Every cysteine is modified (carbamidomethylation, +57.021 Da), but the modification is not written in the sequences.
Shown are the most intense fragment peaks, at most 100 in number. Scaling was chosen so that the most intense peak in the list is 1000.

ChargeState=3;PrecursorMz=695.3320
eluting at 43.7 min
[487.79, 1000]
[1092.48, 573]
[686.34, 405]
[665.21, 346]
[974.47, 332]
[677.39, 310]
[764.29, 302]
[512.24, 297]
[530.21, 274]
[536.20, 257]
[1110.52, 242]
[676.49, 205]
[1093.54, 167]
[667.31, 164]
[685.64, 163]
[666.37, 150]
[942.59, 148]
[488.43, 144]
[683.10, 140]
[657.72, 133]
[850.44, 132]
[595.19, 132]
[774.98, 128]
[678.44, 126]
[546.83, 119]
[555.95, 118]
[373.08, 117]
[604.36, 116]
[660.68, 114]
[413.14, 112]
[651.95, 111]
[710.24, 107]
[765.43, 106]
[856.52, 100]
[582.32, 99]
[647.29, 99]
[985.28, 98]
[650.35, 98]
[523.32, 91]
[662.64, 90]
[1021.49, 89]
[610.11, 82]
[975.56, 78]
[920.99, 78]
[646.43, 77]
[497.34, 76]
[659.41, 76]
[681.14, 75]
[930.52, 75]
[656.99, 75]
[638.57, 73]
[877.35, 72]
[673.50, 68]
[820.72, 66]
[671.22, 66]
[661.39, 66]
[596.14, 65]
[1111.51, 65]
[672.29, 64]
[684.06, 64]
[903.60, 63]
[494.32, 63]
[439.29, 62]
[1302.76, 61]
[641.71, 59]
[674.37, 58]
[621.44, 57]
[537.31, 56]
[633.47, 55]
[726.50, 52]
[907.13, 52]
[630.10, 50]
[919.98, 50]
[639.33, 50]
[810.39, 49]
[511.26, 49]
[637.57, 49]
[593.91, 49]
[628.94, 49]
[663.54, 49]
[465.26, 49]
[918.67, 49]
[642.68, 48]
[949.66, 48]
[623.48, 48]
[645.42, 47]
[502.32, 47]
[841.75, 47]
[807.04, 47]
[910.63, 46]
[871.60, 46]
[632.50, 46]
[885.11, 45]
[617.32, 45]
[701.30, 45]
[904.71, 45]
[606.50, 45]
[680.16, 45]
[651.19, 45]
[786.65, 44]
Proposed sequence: EAAIQLHEFAPLVEYGCH (0.90)
PTMs: only the fixed ones
Calculated mass: 2082.9833 Da
Precursor mass error: -4.4 ppm
Matched intensity: 39%
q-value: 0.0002
Neutral mass: 2082.974 Da
Cleavage: one end was not made by the enzyme
Ions assigned:
373.08  y3
487.79  y8++
523.32  y9++
536.20  y4
537.31  y4 isotope
546.83  b10-H2O++
555.95  b10++
604.36  b11++
651.95  b12-H2O++
665.21  y5
666.37  y5 isotope
710.24  b13++
764.29  y6
765.43  y6 isotope
774.98  b14++
850.44  y14++
856.52  b15++
877.35  y7
885.11  b16++
907.13  y15++
942.59  y16++
974.47  y8
975.56  y8 isotope
1021.49  b9-H2O
1110.52  b10
1111.51  b10 isotope

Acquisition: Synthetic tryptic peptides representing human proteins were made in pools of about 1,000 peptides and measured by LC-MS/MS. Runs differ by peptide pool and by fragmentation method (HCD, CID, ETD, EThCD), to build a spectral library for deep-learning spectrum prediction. Run on Orbitrap Fusion ETD, fragmented with CID. Expect fragment mass errors of up to 0.5 m/z. Material: synthetic peptides.